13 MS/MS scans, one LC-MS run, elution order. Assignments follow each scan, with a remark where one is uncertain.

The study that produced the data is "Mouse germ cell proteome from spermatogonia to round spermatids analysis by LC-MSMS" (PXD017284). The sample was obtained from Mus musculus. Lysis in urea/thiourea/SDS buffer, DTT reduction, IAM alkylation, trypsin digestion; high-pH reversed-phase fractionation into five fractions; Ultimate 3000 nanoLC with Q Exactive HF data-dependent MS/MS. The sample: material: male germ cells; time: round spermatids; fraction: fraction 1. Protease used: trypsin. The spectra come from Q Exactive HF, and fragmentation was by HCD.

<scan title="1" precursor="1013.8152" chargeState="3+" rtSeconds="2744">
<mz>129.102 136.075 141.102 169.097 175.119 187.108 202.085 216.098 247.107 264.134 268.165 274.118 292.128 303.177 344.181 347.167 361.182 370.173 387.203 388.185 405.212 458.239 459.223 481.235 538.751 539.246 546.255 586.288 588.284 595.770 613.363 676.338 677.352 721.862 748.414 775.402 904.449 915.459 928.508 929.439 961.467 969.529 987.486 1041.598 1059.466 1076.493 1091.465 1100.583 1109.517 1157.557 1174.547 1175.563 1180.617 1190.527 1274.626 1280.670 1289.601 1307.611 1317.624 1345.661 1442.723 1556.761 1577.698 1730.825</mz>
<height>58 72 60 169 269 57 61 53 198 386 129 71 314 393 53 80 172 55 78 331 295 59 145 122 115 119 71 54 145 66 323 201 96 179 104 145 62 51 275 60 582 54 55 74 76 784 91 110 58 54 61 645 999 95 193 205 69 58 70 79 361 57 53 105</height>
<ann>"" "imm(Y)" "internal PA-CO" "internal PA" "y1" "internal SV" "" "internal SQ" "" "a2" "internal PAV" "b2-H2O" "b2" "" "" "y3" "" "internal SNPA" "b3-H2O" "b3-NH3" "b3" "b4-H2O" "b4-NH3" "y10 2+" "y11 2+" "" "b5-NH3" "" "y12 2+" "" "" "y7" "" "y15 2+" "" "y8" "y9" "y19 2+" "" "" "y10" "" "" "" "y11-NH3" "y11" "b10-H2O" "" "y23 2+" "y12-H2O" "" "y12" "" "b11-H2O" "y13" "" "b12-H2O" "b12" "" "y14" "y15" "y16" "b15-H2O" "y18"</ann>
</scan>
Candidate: QYLASQEDSSVVSSNPAVVN(deam)GEVGGSKGDR via the M+2 peak
Assignment confidence: 90%
Not ruled out: -

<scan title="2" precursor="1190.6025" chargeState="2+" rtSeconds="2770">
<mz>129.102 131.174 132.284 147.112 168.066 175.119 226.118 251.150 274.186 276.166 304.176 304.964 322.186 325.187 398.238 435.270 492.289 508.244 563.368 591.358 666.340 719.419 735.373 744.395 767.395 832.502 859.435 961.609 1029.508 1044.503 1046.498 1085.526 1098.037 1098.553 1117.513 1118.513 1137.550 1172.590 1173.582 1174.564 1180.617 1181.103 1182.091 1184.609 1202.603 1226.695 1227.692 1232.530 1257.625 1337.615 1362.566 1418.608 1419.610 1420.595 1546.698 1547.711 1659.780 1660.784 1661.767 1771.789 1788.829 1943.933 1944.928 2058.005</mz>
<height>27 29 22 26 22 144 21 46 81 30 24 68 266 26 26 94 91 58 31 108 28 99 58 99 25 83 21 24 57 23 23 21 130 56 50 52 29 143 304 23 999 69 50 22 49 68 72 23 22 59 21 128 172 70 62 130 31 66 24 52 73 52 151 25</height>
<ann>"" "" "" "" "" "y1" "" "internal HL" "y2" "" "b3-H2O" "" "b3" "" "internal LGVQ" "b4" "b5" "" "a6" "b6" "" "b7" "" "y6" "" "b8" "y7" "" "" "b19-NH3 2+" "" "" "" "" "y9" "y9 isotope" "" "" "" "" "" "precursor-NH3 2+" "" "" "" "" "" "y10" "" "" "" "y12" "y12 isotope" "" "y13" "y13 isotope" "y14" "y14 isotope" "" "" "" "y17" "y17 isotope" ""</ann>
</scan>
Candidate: LAHLGVQIKGEDEEDNNLEVR via the M+2 peak
Assignment confidence: 98%
Not ruled out: -

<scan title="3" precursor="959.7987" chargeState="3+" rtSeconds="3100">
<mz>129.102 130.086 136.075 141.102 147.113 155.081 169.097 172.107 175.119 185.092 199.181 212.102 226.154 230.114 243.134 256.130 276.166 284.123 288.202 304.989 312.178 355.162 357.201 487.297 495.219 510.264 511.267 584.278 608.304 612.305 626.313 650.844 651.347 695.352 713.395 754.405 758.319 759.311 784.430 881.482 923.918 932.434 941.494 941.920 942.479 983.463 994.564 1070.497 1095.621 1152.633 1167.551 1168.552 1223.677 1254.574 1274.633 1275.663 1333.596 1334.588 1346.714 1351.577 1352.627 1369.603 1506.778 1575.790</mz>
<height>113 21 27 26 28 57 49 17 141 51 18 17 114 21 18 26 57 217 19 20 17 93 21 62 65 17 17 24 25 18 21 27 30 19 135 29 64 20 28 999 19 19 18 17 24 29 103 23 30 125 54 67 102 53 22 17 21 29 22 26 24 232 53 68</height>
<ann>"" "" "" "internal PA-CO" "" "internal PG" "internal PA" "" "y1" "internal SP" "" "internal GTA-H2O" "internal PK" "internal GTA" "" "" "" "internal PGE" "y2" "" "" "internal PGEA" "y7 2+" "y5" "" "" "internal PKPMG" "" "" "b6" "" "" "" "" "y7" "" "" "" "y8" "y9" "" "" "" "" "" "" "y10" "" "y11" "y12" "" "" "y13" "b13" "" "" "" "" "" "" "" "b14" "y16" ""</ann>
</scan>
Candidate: N(deam)SPSPKPMGTAQGDPGEAGTLPAPEAAGIR via the M+2 peak
Assignment confidence: 85%
Not ruled out: NSPSPKPMGTAQ(deam)GDPGEAGTLPAPEAAGIR via the M+2 peak, 5%

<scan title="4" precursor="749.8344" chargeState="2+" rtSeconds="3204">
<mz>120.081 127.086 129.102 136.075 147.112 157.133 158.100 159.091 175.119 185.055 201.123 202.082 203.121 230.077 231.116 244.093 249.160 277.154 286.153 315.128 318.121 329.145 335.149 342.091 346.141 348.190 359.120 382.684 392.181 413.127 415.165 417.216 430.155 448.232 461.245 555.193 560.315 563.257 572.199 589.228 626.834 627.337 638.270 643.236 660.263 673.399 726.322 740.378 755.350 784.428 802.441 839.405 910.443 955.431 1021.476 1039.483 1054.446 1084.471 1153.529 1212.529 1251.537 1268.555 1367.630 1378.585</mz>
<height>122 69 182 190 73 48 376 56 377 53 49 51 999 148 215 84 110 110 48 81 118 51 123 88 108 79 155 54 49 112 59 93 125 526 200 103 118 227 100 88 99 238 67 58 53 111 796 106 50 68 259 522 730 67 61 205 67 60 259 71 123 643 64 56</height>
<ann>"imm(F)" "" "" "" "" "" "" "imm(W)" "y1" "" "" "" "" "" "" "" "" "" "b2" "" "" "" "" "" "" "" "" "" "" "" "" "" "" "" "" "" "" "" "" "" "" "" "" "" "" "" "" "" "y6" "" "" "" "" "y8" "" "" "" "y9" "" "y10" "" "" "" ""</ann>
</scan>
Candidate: VWQEAEFQSMSR via the M+1 peak
Assignment confidence: 30%
Not ruled out: GM(ox)PTGEAMVAFESR, 25%; VWQ(deam)EAEFQSMSR, 10%

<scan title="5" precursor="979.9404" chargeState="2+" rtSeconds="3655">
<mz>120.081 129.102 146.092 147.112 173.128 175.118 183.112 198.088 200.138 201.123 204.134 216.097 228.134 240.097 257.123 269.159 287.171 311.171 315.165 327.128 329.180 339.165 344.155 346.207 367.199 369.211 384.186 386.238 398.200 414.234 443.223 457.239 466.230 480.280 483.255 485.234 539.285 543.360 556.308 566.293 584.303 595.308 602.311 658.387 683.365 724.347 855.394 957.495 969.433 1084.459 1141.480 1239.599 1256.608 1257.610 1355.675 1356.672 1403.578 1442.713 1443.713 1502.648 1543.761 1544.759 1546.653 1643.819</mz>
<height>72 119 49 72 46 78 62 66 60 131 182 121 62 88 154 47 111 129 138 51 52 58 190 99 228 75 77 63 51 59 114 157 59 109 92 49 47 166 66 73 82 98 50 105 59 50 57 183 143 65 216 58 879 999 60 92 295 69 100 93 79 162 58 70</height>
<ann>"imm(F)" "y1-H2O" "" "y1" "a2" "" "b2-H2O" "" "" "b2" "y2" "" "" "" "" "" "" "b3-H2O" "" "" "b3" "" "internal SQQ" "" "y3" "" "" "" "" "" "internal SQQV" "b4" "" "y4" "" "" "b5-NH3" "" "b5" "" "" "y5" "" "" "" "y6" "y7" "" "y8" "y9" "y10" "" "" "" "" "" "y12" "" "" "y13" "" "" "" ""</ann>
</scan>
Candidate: ISQQVFDGN(deam)NMEDIYGK
Assignment confidence: 95%
Not ruled out: -

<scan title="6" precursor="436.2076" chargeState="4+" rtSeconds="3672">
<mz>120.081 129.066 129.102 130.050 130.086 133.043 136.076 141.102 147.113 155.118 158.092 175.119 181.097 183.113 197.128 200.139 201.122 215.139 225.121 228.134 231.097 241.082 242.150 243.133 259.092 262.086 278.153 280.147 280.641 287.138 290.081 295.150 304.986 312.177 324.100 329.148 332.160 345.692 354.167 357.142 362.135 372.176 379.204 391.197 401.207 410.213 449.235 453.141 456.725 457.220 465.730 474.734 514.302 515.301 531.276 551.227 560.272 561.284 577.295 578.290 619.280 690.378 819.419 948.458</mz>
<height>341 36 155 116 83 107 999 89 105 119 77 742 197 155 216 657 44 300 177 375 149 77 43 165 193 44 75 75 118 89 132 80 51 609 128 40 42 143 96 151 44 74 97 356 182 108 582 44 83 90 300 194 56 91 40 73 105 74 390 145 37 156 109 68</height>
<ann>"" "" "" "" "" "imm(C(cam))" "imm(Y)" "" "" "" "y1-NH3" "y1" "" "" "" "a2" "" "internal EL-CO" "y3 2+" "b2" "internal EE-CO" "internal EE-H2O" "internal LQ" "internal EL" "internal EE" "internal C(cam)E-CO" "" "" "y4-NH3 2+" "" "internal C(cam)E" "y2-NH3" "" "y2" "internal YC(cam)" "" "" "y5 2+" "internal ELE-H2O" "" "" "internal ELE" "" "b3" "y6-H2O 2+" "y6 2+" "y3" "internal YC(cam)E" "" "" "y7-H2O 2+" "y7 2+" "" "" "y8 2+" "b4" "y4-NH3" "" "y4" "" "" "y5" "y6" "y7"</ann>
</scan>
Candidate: NLYC(cam)ELEELQHHR via the M+1 peak
Assignment confidence: 99%
Not ruled out: -

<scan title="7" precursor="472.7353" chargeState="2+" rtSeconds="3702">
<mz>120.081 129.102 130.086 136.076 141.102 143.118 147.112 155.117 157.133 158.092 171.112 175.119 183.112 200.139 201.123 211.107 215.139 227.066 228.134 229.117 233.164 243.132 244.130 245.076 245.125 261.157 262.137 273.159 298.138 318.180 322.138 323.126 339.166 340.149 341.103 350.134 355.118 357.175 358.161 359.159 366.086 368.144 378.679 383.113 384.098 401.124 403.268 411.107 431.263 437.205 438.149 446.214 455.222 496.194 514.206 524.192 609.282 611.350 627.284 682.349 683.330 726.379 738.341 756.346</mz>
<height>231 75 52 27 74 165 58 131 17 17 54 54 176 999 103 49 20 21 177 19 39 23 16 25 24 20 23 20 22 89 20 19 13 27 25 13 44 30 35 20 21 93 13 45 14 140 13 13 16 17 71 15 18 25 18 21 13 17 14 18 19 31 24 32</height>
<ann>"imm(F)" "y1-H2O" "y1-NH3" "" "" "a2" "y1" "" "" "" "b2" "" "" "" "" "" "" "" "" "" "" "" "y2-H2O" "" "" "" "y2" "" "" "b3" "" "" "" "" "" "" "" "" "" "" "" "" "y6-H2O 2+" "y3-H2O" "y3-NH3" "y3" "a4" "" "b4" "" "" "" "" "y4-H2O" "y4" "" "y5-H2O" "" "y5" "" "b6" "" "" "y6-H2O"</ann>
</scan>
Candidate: GLFIIDDK with an aluminium ion in place of three protons (+23.958 Da) (unlocalised)
Assignment confidence: 90%
Not ruled out: -

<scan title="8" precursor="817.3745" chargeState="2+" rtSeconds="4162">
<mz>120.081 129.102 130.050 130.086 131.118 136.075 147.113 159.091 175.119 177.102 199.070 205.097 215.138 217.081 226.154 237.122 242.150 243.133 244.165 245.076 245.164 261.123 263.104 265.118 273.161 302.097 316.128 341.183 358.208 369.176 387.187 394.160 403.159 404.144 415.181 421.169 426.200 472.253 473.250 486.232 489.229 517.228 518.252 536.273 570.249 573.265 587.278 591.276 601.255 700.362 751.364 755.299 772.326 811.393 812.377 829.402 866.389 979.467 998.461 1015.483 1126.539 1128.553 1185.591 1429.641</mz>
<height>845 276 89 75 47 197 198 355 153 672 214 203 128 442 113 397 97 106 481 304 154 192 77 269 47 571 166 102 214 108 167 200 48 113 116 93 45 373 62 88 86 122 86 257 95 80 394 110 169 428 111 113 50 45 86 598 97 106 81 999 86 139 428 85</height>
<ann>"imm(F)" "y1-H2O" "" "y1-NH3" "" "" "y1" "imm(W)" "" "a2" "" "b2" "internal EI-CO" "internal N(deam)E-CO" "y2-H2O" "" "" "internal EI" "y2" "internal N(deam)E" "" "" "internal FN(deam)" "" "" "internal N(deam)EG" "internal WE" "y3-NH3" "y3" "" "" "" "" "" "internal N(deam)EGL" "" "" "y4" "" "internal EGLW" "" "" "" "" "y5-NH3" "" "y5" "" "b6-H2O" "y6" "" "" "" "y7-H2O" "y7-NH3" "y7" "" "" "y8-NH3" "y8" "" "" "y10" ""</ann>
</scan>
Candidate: GFN(deam)EGLWEIDNNPK
Assignment confidence: 98%
Not ruled out: -

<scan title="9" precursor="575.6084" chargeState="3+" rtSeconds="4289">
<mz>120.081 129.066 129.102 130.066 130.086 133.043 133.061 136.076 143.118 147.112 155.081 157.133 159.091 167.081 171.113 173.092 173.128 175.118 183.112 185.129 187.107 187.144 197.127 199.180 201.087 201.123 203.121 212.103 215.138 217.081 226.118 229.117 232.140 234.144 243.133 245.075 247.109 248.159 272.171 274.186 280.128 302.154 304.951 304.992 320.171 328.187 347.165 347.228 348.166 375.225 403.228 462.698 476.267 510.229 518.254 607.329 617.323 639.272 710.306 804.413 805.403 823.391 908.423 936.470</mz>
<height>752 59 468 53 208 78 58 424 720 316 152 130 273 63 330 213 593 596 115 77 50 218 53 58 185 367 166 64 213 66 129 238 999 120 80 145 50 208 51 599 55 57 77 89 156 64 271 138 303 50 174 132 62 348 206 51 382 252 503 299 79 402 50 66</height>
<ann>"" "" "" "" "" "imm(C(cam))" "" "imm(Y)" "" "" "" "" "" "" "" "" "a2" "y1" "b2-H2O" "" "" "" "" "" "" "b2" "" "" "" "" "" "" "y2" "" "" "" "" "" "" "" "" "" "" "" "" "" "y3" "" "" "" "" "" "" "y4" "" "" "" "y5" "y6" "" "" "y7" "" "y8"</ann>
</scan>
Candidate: TVDEAC(cam)LLLAEYN(deam)GR
Assignment confidence: 99%
Not ruled out: -

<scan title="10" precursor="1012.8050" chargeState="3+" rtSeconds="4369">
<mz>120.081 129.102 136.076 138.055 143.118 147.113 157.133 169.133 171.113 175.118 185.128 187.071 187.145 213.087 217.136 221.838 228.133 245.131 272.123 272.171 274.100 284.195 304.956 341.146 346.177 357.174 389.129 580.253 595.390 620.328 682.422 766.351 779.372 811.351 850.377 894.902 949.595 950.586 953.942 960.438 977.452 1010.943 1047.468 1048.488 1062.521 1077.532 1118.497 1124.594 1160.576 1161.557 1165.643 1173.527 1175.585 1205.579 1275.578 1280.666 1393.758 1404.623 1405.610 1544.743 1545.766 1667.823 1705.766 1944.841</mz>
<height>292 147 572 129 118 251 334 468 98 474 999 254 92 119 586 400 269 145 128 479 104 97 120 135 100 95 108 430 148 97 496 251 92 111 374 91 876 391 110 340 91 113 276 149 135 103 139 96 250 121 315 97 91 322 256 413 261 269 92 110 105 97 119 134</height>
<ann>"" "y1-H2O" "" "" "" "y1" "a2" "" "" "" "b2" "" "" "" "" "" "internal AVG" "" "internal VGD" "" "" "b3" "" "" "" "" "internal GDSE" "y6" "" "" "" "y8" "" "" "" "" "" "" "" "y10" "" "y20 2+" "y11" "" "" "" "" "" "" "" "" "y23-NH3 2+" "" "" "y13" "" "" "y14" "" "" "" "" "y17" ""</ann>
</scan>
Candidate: LAVGDSEQTLDAESTLEDLSGHSVSGSSDK via the M+2 peak
Assignment confidence: 90%
Not ruled out: -

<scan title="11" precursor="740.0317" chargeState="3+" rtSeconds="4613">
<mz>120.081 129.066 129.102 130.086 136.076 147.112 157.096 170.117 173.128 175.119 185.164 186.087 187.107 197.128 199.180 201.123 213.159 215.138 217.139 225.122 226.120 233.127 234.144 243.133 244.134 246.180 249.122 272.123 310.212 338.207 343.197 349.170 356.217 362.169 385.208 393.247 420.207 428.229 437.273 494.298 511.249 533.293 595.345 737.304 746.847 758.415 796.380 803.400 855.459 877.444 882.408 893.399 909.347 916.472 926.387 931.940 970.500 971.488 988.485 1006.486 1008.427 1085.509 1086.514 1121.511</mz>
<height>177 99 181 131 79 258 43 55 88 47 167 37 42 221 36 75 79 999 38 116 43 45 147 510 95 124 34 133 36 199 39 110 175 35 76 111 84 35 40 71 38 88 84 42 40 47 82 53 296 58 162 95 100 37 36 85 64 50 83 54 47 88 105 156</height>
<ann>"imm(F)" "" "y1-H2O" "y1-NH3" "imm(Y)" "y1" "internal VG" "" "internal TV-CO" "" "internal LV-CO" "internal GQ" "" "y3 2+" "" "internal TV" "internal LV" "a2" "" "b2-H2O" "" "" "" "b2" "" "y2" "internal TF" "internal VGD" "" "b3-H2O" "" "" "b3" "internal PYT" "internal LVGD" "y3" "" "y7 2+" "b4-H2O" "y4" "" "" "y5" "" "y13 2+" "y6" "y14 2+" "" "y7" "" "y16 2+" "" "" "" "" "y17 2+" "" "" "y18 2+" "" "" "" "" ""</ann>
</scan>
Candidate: EILVGDVGQTVDDPYTTFVK and a sodium ion in place of a proton (+21.982 Da), position not fixed by the fragments
Assignment confidence: 90%
Not ruled out: -

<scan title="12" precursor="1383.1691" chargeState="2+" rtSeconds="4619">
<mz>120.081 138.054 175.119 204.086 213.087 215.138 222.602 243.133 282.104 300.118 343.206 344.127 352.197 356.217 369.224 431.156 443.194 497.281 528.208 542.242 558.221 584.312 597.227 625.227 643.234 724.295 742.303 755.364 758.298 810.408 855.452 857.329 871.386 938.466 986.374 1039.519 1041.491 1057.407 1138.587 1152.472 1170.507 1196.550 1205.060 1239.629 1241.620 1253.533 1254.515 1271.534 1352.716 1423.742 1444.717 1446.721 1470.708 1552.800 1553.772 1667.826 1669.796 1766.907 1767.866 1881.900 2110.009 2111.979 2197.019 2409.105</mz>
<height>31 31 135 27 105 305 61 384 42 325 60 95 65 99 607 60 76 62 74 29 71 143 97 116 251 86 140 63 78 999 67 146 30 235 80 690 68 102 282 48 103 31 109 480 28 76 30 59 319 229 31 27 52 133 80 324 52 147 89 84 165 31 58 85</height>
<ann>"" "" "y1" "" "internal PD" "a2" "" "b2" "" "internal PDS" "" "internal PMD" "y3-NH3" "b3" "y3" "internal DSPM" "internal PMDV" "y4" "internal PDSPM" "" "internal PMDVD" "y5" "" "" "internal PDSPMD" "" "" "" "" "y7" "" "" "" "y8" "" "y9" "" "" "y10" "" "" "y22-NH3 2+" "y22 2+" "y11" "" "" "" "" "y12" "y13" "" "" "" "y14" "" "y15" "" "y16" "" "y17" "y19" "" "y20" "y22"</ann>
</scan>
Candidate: EIIPDSPMDVDEALTVTQPESQPPR via the M+1 peak
Assignment confidence: 99%
Not ruled out: -

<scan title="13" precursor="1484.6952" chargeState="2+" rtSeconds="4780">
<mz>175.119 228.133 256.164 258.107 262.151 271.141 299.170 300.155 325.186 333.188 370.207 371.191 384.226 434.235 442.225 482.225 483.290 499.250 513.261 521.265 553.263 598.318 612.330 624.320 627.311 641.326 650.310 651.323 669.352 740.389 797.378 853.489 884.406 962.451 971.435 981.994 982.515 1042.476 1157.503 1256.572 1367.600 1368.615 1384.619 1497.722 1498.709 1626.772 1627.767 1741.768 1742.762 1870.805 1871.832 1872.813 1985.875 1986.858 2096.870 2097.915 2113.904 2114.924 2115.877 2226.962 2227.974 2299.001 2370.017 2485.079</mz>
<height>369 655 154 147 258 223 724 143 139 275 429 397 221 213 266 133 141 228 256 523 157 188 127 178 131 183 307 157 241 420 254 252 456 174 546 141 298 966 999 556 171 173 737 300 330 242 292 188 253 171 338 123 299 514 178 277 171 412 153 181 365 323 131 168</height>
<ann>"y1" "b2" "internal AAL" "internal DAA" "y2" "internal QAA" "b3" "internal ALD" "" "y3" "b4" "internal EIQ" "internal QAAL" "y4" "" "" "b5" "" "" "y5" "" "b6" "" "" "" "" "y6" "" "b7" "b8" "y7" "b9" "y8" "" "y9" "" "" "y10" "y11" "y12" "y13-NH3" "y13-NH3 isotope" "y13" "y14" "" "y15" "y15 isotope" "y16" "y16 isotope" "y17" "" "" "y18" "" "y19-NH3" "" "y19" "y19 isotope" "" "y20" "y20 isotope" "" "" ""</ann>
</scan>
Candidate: VQAALDAALQDEDEIQVDASSFESTASR via the M+2 peak
Assignment confidence: 60%
Not ruled out: VQAALDAALQ(deam)DEDEIQVDASSFESTASR via the M+1 peak, 40%
Either deamidation, or the instrument picked a heavier isotope.